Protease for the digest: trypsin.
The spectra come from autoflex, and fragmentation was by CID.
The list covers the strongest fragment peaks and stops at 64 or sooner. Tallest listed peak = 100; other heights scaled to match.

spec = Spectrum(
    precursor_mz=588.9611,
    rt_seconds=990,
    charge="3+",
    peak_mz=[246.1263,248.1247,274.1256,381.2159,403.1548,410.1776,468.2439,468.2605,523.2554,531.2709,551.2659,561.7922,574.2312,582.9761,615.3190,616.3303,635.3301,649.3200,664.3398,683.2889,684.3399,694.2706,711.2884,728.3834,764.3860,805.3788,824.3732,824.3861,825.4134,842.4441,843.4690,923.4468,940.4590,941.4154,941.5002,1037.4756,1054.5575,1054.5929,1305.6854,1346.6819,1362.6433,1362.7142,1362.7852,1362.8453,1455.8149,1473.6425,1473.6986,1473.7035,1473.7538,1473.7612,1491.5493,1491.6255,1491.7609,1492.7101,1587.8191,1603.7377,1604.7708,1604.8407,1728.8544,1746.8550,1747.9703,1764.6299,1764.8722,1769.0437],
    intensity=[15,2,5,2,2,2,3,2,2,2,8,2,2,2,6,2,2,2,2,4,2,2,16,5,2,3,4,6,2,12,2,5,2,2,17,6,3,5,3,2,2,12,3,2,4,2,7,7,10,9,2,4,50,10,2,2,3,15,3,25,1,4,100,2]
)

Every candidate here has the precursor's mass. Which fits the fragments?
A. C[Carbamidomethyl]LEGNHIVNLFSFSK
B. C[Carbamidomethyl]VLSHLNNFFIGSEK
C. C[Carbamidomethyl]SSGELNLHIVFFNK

A (C[Carbamidomethyl]LEGNHIVNLFSFSK). The number of matched b and y ions is 18 for A, 1 for B and 1 for C.

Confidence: 99%
Peak assignments: 246.1263 [a2]; 274.1256 [b2]; 381.2159 [y3]; 468.2439 [y4]; 574.2312 [b5]; 615.3190 [y5]; 649.3200 [b11^2]; 683.2889 [a6]; 694.2706 [b6-NH3]; 711.2884 [b6]; 728.3834 [y6]; 824.3732 [b7]; 825.4134 [y7-NH3]; 842.4441 [y7]; 923.4468 [b8]; 941.5002 [y8]; 1037.4756 [b9]; 1054.5929 [y9]; 1305.6854 [y11]; 1362.7142 [y12]; 1473.7538 [y13-H2O]; 1491.7609 [y13]; 1587.8191 [y14-NH3]; 1604.8407 [y14]; 1764.8722 [prec]